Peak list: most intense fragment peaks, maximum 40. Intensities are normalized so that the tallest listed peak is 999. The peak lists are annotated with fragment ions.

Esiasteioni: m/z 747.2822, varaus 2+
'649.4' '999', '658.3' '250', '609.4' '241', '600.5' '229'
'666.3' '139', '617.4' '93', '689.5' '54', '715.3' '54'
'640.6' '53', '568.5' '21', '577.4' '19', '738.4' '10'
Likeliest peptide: [+229.1629]-S[+79.9663]RS[+79.9663]M[+15.9949]S[+79.9663]RER (confidence 0.55)
Observed mass: 1492.550 Da

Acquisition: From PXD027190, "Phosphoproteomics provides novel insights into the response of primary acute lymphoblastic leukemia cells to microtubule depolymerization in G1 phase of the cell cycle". The origin of the sample is Homo sapiens. Experimental condition: strain: ALL-5 primary acute lymphoblastic leukemia cells; material: cells (G1 phase, elutriated); health: acute lymphoblastic leukemia; medium: Iscove's Modified Dulbecco's Medium with supplements; extract: phosphopeptide enriched (TiO2 and Fe-NTA). Proteins were cut into peptides with trypsin. The mass spectrometer used for acquisition was Orbitrap Fusion Lumos. Expect fragment mass errors of up to 0.5 m/z.